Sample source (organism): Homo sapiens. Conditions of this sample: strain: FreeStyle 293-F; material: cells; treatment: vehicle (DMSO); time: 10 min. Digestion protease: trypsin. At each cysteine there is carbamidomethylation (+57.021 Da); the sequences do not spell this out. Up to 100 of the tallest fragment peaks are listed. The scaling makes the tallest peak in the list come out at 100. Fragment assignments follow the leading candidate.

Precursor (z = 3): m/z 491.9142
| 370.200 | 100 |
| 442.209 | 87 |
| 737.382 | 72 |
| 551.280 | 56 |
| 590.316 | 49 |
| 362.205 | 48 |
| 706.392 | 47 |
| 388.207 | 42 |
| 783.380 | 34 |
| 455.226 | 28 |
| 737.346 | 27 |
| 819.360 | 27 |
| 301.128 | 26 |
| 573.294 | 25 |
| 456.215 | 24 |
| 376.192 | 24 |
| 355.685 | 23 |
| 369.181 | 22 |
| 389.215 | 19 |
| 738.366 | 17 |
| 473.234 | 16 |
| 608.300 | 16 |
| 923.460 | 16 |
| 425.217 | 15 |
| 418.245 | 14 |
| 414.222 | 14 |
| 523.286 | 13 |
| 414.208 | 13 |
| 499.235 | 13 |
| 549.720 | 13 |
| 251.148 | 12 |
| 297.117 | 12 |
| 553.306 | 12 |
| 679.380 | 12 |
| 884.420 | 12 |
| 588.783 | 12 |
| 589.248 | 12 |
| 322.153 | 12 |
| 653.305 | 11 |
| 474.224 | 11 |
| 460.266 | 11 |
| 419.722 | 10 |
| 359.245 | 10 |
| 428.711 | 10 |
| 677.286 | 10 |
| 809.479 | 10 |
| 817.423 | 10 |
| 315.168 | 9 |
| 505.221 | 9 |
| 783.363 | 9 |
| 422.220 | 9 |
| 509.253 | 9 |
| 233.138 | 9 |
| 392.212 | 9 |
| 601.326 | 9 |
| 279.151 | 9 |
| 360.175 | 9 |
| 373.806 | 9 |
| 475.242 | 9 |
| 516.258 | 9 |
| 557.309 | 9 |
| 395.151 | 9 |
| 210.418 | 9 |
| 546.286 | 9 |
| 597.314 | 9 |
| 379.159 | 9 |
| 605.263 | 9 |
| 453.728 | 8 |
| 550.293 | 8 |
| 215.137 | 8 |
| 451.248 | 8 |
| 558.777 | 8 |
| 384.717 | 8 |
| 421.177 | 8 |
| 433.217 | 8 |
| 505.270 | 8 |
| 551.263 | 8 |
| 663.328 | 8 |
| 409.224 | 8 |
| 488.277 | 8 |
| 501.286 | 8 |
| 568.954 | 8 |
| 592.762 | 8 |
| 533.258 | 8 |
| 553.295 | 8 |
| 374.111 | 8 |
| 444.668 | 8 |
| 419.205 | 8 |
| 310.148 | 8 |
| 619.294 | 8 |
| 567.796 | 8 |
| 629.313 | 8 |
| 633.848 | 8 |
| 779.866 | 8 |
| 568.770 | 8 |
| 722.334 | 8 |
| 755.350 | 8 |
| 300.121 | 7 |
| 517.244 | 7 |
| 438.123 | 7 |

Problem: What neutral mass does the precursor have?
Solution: The neutral mass is 1472.721 Da, from (m/z − 1.00728) × 3.

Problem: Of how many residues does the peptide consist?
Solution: It has 11 residues.

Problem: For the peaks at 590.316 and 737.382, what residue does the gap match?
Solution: For a gap of 147.066, the match is phenylalanine (F), with residue mass 147.068.

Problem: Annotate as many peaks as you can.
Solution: 362.205 y3 +SQK | 590.316 y5 +VE | 737.382 y6 +F | 923.460 y7 +W | 251.148 b2 +HL | 388.207 b3 +H | 551.280 b4 +Y | 737.346 b5 +W | 369.181 b5(2+) | 884.420 b6 +F | 473.234 y4-18 | 474.224 y4-17 | 573.294 y5-17 | 453.728 y7-17(2+) | 233.138 b2-18 | 370.200 b3-18 | 533.258 b4-18 | 360.175 b5-18(2+)

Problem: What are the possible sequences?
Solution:
  HLHYWFVESQK | confident, 99%